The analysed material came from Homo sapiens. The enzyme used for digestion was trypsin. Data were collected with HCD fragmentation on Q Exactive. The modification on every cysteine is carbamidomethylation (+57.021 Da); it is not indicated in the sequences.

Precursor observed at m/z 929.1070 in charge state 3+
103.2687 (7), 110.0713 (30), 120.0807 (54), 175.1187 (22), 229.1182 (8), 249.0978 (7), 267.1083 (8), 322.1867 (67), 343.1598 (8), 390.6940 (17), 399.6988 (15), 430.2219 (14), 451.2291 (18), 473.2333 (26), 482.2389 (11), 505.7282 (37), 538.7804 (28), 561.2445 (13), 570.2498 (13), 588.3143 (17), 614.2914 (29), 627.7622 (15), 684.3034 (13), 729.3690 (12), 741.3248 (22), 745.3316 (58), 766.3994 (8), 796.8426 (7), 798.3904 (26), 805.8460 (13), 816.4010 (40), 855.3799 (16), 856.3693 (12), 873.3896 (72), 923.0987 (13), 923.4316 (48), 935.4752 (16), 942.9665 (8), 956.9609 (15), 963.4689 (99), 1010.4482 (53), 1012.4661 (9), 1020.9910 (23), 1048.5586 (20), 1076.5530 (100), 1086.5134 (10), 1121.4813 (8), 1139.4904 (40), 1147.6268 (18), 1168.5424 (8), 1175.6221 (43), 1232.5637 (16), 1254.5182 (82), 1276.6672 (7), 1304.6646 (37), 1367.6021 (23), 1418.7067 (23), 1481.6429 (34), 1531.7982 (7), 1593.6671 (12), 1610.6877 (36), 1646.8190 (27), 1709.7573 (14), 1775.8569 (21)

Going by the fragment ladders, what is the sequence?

The precursor appears at m/z 929.1070 with charge 3+; its neutral mass is 2784.299 Da.

y series from the C-terminal end, starting value H2O + H+ (19.018):
y1 175.1187: +156.1009 = R
y2 322.1867: +147.0680 = F
y3 451.2291: +129.0424 = E
y4 614.2914: +163.0623 = Y
y5 745.3316: +131.0402 = M
y6 873.3896: +128.0580 = Q
y7 1010.4482: +137.0586 = H
y8 1139.4904: +129.0422 = E
y9 1254.5182: +115.0278 = D
y10 1367.6021: +113.0839 = L/I
y11 1481.6429: +114.0408 = N
y12 1610.6877: +129.0448 = E
y13 1709.7573: +99.0696 = V
Subtracting the last y ion from MH+: 1075.55 = a stretch of undetermined residues

The b ladder begins at 1.007 (a proton) and is read from the N-terminus:
b? 430.2219: +429.2146 = a stretch of undetermined residues
b? 729.3690: +299.1471 = possibly L/I + W
b? 816.4010: +87.0320 = S
b? 963.4689: +147.0679 = F
b? 1076.5530: +113.0841 = L/I
b? 1175.6221: +99.0691 = V
b? 1304.6646: +129.0425 = E
b? 1418.7067: +114.0421 = N
b? 1531.7982: +113.0915 = L/I
b? 1646.8190: +115.0208 = D
b? 1775.8569: +129.0379 = E

Reading, N- to C-terminus: [429.2146][299.1471]SFLVENLDEHQMYEFR (unresolved stretches are given as masses). Each L may be isoleucine.

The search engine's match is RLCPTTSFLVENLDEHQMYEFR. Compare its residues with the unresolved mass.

429.2146 Da is RLC[Carbamidomethyl], whose residues add up to 429.216.
299.1471 Da is PTT, whose residues add up to 299.148.
Calculated mass 2784.300 Da; observed 2784.299 Da.

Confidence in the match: near certain
Marked peaks: 110.0713 [immonium H] | 120.0807 [immonium F] | 175.1187 [y1] | 229.1182 [int. VE] | 249.0978 [int. EH-H2O] | 267.1083 [int. EH] | 322.1867 [y2] | 343.1598 [int. VEN] | 399.6988 [b7-H2O++] | 430.2219 [b3] | 451.2291 [y3] | 473.2333 [b8-H2O++] | 482.2389 [b8++] | 505.7282 [y7++] | 538.7804 [b9++] | 561.2445 [y8-H2O++] | 570.2498 [y8++] | 588.3143 [b10++] | 614.2914 [y4] | 627.7622 [y9++] | 684.3034 [y10++] | 729.3690 [b6] | 741.3248 [y11++] | 745.3316 [y5] | 766.3994 [b13++] | 796.8426 [y12-H2O++] | 798.3904 [b7-H2O] | 805.8460 [y12++] | 816.4010 [b7] | 855.3799 [y13++] | 856.3693 [y6-NH3] | 873.3896 [y6] | 923.0987 [prec-H2O+++] | 923.4316 [prec-NH3+++] | 935.4752 [a8] | 956.9609 [b16++] | 963.4689 [b8] | 1010.4482 [y7] | 1020.9910 [b17++] | 1048.5586 [a9] | 1076.5530 [b9] | 1086.5134 [b18++] | 1121.4813 [y8-H2O] | 1139.4904 [y8] | 1147.6268 [a10] | 1175.6221 [b10] | 1232.5637 [b20++] | 1254.5182 [y9] | 1276.6672 [a11] | 1304.6646 [b11] | 1367.6021 [y10] | 1418.7067 [b12] | 1481.6429 [y11] | 1531.7982 [b13] | 1593.6671 [y12-NH3] | 1610.6877 [y12] | 1646.8190 [b14] | 1709.7573 [y13] | 1775.8569 [b15]